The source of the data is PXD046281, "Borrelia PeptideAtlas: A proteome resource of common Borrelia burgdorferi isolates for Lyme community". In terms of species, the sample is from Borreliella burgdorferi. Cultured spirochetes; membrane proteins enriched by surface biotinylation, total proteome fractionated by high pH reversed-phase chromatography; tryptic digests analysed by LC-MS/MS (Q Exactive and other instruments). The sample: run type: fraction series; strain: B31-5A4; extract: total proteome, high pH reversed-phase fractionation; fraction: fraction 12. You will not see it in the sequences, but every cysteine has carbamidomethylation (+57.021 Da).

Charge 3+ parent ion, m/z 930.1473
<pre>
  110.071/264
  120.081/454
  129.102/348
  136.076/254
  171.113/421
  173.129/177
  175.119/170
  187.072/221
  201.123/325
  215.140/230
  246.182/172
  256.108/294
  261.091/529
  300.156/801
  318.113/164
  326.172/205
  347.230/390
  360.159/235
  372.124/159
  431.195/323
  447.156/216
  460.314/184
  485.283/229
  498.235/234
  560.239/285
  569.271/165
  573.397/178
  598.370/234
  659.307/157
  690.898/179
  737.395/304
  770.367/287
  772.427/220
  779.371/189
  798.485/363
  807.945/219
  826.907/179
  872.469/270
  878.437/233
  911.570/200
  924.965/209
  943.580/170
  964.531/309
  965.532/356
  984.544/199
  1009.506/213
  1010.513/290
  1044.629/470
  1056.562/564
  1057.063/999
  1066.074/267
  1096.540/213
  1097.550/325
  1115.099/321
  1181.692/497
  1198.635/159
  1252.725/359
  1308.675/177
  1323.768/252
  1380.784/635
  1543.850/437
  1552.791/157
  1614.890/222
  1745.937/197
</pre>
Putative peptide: LGEMEVW(+15.99)ALEAYGAAHTLQELLTVK
Confidence: 99%
Matched intensity: 64%; Bonds covered: 19 of 24; Order not shown by the fragments: L1-G2, A8-L9, L18-E20, V24-K25
Peak assignments: y2+ +VK (246.182), y3+ +T (347.230), y4+ +L (460.314), y5+ +L (573.397), y8+ +LQE (943.580), y9+ +T (1044.629), y10+ +H (1181.692), y11+ +A (1252.725), y12+ +A (1323.768), y13+ +G (1380.784), y13++ (690.898), y14+ +Y (1543.850), y14++ (772.427), y15+ +A (1614.890), y15++ (807.945), y16++ +E (872.469), y18++ +AL (964.531), y20++ +VW(+15.99) (1115.099), b2+ +LG (171.113), b3+ +E (300.156), b4+ +M (431.195), b5+ +E (560.239), b6+ +V (659.307), y1-H2O+ (129.102), y19-H2O++ (1056.562), y19-NH3++ (1057.063), TV-CO internal (173.129), GE internal (187.072), TV internal (201.123), TL internal (215.140), EM internal (261.091), GEM internal (318.113), MEV internal (360.159), GEME internal (447.156), immonium H (110.071), immonium Y (136.076)